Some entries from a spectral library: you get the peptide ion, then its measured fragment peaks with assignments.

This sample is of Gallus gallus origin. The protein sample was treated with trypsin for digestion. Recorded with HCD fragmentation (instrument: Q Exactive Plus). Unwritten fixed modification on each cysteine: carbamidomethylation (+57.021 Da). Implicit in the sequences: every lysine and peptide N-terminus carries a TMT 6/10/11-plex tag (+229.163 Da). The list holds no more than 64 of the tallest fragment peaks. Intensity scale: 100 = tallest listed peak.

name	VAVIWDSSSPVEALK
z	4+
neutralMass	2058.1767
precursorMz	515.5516
110.0708 / 14.70
120.0806 / 65.62
136.0753 / 92.24
159.0914 / 33.91 [imm(W)]
169.1330 / 20.50
197.1284 / 10.04
230.1697 / 54.88 [cleaved tag]
257.8371 / 8.58
283.1674 / 8.37
304.2579 / 9.05
376.2742 / 79.88 [y(1)]
386.2653 / 9.30
400.2751 / 19.79 [b(2)]
463.3058 / 100.00
471.3086 / 11.50
474.2380 / 41.63
489.3572 / 25.37 [y(2)]
492.2986 / 10.19
499.3440 / 48.22 [b(3)]
560.3994 / 16.55 [y(3)]
576.3922 / 25.73
587.3188 / 38.35
588.3305 / 11.79
612.4270 / 29.32 [b(4)]
613.4379 / 11.46
689.4352 / 14.86 [y(4)]
706.3916 / 18.26
734.3953 / 43.21
739.4521 / 11.35
758.4491 / 11.13
805.4255 / 62.40
806.4144 / 14.28
968.4819 / 15.17
986.4537 / 11.90
1656.3107 / 13.32
Confidence: confident

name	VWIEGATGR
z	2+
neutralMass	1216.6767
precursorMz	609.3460
103.5012 / 2.97
112.0870 / 12.27 [imm(R-NH3)]
115.0868 / 5.64
116.0707 / 6.39
117.8412 / 4.64
120.5356 / 2.86
135.3898 / 2.78
158.0923 / 25.65 [y(1)-NH3]
159.0779 / 2.96 [int. TG]
159.0914 / 7.39 [imm(W)]
172.1073 / 3.89
173.0926 / 5.96 [int. AT]
175.1190 / 38.06 [y(1)]
175.1556 / 2.99
176.1595 / 7.11
186.1536 / 3.17
188.1592 / 7.67
199.7834 / 2.76
215.1146 / 15.93 [y(2)-NH3]
229.1664 / 4.29
229.1865 / 3.92
230.1702 / 100.00 [cleaved tag]
230.1932 / 3.44
232.1395 / 5.43 [y(2)]
272.1760 / 9.85 [int. WI-CO]
291.6114 / 3.64
300.1699 / 3.52 [int. WI]
300.7064 / 3.30
301.2438 / 49.64 [a(1)]
316.1617 / 14.57 [y(3)-NH3]
329.2380 / 63.91 [b(1)]
379.2254 / 6.68
407.7349 / 4.65
444.2178 / 3.44 [y(5)-NH3]
461.2472 / 50.49 [y(5)]
487.3239 / 6.15 [a(2)]
515.3177 / 30.68 [b(2)]
587.3358 / 5.16
590.2878 / 21.49 [y(6)]
600.3346 / 6.21 [precursor-H2O^2]
628.4040 / 19.76 [b(3)]
703.3717 / 22.93 [y(7)]
757.4435 / 24.86 [b(4)]
782.2596 / 3.18
814.4686 / 20.06 [b(5)]
857.5090 / 9.29 [a(6)]
872.4340 / 4.85 [y(8)-NH3]
885.5095 / 21.19 [b(6)]
889.4518 / 73.52 [y(8)]
986.5449 / 6.97 [b(7)]
988.5255 / 16.88
1025.5372 / 4.76
1042.5400 / 8.69
1043.5598 / 9.00 [b(8)]
1059.5562 / 43.51
1060.5576 / 88.40
1142.3281 / 4.22
Confidence: confident